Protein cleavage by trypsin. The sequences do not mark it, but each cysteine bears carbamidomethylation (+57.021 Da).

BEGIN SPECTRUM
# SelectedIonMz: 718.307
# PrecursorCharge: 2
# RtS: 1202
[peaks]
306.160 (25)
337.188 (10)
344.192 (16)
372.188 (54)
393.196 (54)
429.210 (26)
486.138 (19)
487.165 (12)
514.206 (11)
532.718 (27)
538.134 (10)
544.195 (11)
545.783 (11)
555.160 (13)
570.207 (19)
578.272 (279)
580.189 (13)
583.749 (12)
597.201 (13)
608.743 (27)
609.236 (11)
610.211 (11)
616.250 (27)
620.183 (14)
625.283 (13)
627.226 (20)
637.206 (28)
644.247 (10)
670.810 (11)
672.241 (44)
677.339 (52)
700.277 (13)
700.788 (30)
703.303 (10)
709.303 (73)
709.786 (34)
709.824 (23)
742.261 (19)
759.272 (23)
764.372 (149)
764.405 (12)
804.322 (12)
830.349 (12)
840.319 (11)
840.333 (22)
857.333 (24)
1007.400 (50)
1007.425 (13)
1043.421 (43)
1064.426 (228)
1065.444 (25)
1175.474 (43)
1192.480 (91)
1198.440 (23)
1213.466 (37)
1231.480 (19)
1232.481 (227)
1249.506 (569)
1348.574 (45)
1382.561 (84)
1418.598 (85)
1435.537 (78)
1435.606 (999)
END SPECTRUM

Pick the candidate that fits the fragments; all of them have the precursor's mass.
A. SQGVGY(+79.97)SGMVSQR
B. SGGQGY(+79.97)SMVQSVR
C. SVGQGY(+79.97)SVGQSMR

C, sequence SVGQGY(+79.97)SVGQSMR.

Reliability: almost certain
Assigned peaks:
m/z 1435.606: prec
m/z 1249.506: y11
m/z 578.272: y5
m/z 1064.426: y9
m/z 1232.481: y11-NH3
m/z 764.372: y7
m/z 1192.480: y10
m/z 709.303: prec-H2O++
m/z 372.188: b4
m/z 393.196: y3
m/z 677.339: y6
m/z 1007.400: y8
m/z 1348.574: y12
m/z 672.241: b6
m/z 1043.421: b10
m/z 709.786: prec-NH3++
m/z 616.250: y11-H2O++
m/z 532.718: y9++
m/z 429.210: b5
m/z 306.160: y2
m/z 759.272: b7
m/z 840.333: b8-H2O
m/z 486.138: GQGY(+79.97) internal
m/z 344.192: a4
m/z 644.247: a6